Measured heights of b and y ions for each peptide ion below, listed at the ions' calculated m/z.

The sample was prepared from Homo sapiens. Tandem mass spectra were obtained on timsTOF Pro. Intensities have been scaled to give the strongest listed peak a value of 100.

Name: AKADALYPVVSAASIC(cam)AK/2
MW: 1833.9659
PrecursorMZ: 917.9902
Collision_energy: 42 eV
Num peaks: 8
386.203 32 b4+
570.325 98 b6+
649.334 34 y6+
720.371 100 y7+
733.388 72 b7+
906.471 77 y9+
1102.593 40 y11+
1265.656 17 y12+

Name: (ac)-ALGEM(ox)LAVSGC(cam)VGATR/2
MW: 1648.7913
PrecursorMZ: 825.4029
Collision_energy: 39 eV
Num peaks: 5
284.160 24 b3+
413.203 25 b4+
673.323 56 b6+
807.378 25 y8+
843.428 100 b8+

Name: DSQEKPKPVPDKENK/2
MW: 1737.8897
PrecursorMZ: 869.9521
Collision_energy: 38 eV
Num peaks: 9
261.156 100 y2+
460.167 37 b4+
518.293 32 y4+
588.262 18 b5+
730.373 36 y6+
910.463 15 b8+
926.494 20 y8+
1054.589 59 y9+
1221.611 15 b11+